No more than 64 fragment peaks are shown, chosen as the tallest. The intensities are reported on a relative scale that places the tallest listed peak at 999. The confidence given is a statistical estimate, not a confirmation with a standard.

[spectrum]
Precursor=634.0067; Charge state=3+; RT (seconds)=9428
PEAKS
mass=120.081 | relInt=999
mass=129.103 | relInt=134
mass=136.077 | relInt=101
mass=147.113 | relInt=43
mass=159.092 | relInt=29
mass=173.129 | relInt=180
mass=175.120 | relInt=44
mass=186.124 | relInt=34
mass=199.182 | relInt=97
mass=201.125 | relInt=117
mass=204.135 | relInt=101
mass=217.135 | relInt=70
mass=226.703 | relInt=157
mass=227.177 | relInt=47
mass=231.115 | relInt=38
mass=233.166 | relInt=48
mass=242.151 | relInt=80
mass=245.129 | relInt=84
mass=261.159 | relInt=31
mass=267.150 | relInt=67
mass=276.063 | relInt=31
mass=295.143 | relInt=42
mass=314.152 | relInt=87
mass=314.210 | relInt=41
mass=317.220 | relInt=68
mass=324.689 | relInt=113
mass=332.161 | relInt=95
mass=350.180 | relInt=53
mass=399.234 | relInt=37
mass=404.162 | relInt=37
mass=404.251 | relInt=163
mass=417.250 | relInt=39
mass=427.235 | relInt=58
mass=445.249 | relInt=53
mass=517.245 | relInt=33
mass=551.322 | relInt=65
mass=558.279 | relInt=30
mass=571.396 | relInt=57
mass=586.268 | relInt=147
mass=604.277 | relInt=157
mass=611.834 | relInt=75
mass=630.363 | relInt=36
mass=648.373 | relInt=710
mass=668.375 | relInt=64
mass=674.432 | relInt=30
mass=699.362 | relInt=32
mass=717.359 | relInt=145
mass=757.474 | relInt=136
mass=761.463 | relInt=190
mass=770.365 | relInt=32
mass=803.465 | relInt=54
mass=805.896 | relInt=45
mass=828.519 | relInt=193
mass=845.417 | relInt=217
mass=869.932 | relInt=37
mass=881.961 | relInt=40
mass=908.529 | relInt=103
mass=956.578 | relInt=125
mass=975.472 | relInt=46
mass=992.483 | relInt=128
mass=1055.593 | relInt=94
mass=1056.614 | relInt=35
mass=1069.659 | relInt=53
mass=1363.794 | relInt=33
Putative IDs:
- KC[Carbamidomethyl]DISLQFFLPFSLGK (99%)
Calculated mass: 1898.9964 Da
Error: +1.0 ppm
Share of listed intensity explained: 74%
Bonds covered: 13 of 15
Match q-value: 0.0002
Protein: X-ray repair cross-complementing protein 5 (XRCC5, P13010)
Position in protein: 156-171
Organism: Homo sapiens
Measured neutral mass: 1898.998 Da
Peaks accounted for: 120.081 Imm-F | 648.373 y6 | 845.417 b7 | 761.463 y7 | 173.129 internal IS-CO | 404.251 y4 | 604.277 b5 | 586.268 b5-H2O | 717.359 b6 | 129.103 y1-H2O | 992.483 b8 | 201.125 internal IS | 324.689 y6++ | 908.529 y8 | 204.135 y2 | 332.161 internal PFS | 1055.593 y9 | 314.152 internal PFS-H2O | 245.129 internal PF | 242.151 internal LQ | 217.135 internal PF-CO | 317.220 y3 | 267.150 internal FF-CO | 551.322 y5 | 350.180 b6-H2O++ | 445.249 internal LPFS | 233.166 internal FL-CO | 975.472 b8-NH3 | 147.113 y1 | 295.143 internal FF | 314.210 internal ISL | 404.162 b3 | 630.363 y6-H2O | 186.124 y2-H2O | 517.245 b4 | 699.362 b6-H2O | 261.159 internal FL | 276.063 internal C[Carbamidomethyl]D

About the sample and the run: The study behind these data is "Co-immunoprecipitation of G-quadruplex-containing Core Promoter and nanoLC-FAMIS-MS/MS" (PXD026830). Material from Homo sapiens was analysed. Recorded for this sample: strain: HEK293T; material: nuclear extract; extract: pull-down with biotinylated G4-containing core promoter DNA; treatment: TMPyP4; dose: 20 µM. Proteins were subjected to digestion with trypsin. Peptides were fragmented with HCD and the spectra were recorded on Orbitrap Exploris 480.